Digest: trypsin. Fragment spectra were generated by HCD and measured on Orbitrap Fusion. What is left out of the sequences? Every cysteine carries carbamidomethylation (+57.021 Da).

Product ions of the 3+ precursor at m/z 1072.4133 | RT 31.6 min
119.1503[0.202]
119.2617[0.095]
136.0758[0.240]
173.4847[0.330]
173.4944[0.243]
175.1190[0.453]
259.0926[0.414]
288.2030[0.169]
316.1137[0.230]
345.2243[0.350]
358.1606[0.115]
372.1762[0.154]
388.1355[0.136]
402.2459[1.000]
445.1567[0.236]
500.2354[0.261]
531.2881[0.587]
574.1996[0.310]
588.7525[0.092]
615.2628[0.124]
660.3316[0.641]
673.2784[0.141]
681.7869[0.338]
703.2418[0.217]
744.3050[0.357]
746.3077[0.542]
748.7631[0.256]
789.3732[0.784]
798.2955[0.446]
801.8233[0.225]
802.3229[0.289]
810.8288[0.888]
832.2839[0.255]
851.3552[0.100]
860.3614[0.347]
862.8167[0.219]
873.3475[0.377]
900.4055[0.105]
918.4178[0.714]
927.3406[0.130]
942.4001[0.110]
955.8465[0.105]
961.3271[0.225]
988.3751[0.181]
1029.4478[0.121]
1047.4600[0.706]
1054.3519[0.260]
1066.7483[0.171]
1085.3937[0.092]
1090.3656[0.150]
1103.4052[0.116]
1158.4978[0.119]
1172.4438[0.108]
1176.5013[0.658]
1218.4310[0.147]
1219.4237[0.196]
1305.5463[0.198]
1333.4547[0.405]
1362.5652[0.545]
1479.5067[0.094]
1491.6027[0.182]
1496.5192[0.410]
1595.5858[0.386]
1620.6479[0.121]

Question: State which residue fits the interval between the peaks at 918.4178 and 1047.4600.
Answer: That is a gap of 129.0422, so it matches glutamate (E) (residue mass 129.0426).

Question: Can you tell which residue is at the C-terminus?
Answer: It is arginine (R).

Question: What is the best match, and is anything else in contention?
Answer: EIQDEEDDDDYVEEGEEEEEEEEGGLR [0.95]

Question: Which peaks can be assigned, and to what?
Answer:
- Imm-Y, 136.0758
- y1, 175.1190
- int. EE, 259.0926
- y2, 288.2030
- int. EEG, 316.1137
- y3, 345.2243
- int. VEE, 358.1606
- int. EEE, 388.1355
- y4, 402.2459
- int. EEGE, 445.1567
- y5, 531.2881
- y10^2, 588.7525
- b5, 615.2628
- y6, 660.3316
- b6, 744.3050
- y13^2, 746.3077
- y7, 789.3732
- y14-H2O^2, 801.8233
- y14-NH3^2, 802.3229
- y14^2, 810.8288
- y8-H2O, 900.4055
- y8, 918.4178
- y9-H2O, 1029.4478
- y9, 1047.4600
- p-NH3^3, 1066.7483
- y10-H2O, 1158.4978
- y10, 1176.5013
- y11, 1305.5463
- y13, 1491.6027
- b13, 1595.5858
- y14, 1620.6479

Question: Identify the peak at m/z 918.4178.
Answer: Assignment for m/z 918.4178: y8, i.e. the last 8 residues (EEEEGGLR), charge 1+.